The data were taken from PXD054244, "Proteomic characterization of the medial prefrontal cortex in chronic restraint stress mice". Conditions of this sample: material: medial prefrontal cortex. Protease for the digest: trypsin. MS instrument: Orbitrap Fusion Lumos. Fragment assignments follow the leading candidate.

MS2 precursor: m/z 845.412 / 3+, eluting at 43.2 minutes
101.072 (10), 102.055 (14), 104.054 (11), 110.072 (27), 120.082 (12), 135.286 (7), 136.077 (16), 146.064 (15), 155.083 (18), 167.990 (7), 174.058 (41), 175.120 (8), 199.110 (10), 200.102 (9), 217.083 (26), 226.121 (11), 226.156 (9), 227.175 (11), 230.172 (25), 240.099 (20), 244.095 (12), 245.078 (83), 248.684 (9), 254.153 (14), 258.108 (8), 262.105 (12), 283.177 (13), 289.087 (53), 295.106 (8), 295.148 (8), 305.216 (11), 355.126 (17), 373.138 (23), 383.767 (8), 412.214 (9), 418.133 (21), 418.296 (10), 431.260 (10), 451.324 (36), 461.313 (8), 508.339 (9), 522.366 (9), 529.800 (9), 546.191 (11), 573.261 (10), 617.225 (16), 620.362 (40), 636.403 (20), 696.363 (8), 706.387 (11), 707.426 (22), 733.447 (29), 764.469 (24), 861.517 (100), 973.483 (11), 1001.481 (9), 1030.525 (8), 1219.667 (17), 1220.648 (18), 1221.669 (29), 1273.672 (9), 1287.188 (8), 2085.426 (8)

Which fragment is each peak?
101.072 immonium Q
102.055 immonium E
104.054 immonium M
110.072 immonium H
120.082 immonium F
146.064 a1
174.058 b1
226.121 internal AGP
254.153 internal PGV
289.087 b2
305.216 tag ion
355.126 internal DEQ-H2O
373.138 internal DEQ
418.133 b3
431.260 y7++
451.324 y1
522.366 y2
546.191 b4
617.225 b5
636.403 y4
707.426 y5
764.469 y6
861.517 y7

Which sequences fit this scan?
[Acetyl]-MDEQAGPGVFFSNNHPGAGGAK[TMTpro] [high]

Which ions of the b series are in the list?
b1, b2, b3, b4 and b5.

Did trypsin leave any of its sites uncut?
No, none.